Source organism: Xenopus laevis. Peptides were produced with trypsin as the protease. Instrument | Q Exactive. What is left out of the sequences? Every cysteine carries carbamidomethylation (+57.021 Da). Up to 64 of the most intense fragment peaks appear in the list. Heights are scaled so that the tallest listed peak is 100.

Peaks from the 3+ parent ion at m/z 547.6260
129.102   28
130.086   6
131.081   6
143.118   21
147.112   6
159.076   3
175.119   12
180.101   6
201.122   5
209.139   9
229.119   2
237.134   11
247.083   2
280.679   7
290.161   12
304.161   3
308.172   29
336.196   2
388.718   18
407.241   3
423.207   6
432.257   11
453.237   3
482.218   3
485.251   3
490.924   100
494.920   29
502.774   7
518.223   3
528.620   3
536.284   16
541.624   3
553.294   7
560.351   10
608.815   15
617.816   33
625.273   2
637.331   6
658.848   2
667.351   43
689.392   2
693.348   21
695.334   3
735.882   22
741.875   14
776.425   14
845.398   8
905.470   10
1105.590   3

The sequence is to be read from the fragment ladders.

The precursor is at m/z 547.6260, its charge is 3+, and its neutral mass is 1639.856 Da.

From the C-terminus, the y series, with water plus one proton (19.018) as its origin:
y1 175.119: +156.101 = R
y2 304.161: +129.042 = E
y3 432.257: +128.096 = K
y4 560.351: +128.094 = K
y5 689.392: +129.041 = E
y6 776.425: +87.033 = S
y7 905.470: +129.045 = E
y9 1105.590: +200.120 = perhaps L/I + S, or T + V (order unknown)
What is left from the last y ion to MH+: 535.27 = residues not identified by this step

Take a proton (1.007) as the start and read the b series from the N-terminus:
b? 308.172: +307.165 = residues not identified by this step
b? 407.241: +99.069 = V
b? 536.284: +129.043 = E
b? 637.331: +101.047 = T

Given the precursor mass, the b ion at 637.331 and the y ion at 905.470 break bonds that are 99.07 apart: V

These steps get as far as [307.165]VETVESEKKER, leaving the gaps open.

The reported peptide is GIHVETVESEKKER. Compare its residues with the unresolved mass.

GIH weighs 307.164, for the gap of 307.165.
The whole peptide comes to 1639.853 Da, against 1639.856 measured.

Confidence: 99%
Annotation: 143.12 (a2) | 175.12 (y1) | 201.12 (int TV) | 209.14 (int HV-CO) | 229.12 (int VE) | 237.13 (int HV) | 280.68 (y4^2) | 290.16 (b3-H2O) | 304.16 (y2) | 308.17 (b3) | 336.20 (y5-H2O^2) | 388.72 (y6^2) | 407.24 (b4) | 432.26 (y3) | 453.24 (y7^2) | 490.92 (y12^3) | 502.77 (y8^2) | 528.62 (y13^3) | 536.28 (b5) | 541.62 (p-H2O^3) | 553.29 (y9^2) | 560.35 (y4) | 608.82 (y10-H2O^2) | 617.82 (y10^2) | 637.33 (b6) | 667.35 (y11^2) | 689.39 (y5) | 735.88 (y12^2) | 776.43 (y6) | 905.47 (y7) | 1105.59 (y9)